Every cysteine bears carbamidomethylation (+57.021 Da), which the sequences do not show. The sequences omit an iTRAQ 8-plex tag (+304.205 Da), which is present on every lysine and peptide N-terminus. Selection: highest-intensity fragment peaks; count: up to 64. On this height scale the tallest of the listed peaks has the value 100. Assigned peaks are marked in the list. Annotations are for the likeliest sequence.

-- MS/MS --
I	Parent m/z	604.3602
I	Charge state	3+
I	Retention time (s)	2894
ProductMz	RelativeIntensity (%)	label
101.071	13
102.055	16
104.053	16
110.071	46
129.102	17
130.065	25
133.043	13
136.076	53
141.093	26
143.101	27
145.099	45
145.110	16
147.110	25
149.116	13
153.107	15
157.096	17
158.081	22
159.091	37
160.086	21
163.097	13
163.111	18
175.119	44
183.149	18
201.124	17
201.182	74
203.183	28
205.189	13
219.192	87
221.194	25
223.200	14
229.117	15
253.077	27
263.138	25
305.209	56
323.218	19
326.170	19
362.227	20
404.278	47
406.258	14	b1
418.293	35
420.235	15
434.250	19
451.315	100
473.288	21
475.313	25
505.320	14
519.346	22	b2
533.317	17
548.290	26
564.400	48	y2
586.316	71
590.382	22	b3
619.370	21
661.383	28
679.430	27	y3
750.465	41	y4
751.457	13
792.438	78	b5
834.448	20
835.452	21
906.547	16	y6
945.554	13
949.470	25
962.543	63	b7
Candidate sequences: {"TLASDLGVADKL": "near certain, 99%"}
Precursor mass error: -4.1 ppm | Explained intensity: 18% | Backbone bonds with an ion: 9 of 11 | Source protein: GDP-Man:Man(3)GlcNAc(2)-PP-Dol alpha-1,2-mannosyltransferase (C7M84_009349, A0A3R7M575) | Residues: 285-296 | Protein's organism: Penaeus vannamei | Observed mass: 1810.059 Da | Termini: one end was not made by the enzyme

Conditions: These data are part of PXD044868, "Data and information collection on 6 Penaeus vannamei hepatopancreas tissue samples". Source organism: Penaeus vannamei. Conditions of this sample: material: hepatopancreas; treatment: white spot syndrome virus infection; time: 12 h post infection. Proteins were cut into peptides with trypsin. Note that the instrument was Q Exactive HF.